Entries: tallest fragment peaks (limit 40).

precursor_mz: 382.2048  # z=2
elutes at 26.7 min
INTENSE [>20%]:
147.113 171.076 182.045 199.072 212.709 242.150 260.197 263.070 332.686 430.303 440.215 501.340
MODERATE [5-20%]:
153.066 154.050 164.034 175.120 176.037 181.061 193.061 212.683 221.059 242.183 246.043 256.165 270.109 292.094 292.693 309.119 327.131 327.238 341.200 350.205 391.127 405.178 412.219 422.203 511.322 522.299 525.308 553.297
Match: DM[Oxidation]AGLLK
Estimated confidence: 85%
Competing matches: something unlisted - 15%
Modified residues: oxidation on M2 | Calculated monoisotopic mass: 762.3946 Da | Explained intensity: 50% | Stretches of unproven order: D1-M2
Labelled peaks:
147.11 y(1)
242.15 int(AGL)
501.34 y(5)
260.20 y(2)
430.30 y(4)
199.07 b(2)-CH4SO
440.22 b(5)-CH4SO
263.07 b(2)
350.21 p-CH4SO^2+
327.13 b(4)-CH4SO
391.13 b(4)
270.11 b(3)-CH4SO
553.30 b(6)-CH4SO

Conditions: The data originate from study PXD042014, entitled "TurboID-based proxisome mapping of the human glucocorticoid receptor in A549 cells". The biological material was derived from Homo sapiens. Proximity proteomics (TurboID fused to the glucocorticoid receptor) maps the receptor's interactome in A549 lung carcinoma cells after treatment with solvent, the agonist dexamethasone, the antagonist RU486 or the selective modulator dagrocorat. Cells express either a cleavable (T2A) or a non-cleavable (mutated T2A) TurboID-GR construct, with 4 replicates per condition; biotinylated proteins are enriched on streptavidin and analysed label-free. The sample: strain: A549; material: cells; extract: streptavidin pull-down of biotinylated proteins. Digestion of the proteins employed trypsin. Fragmentation by HCD; spectra measured on Q Exactive HF.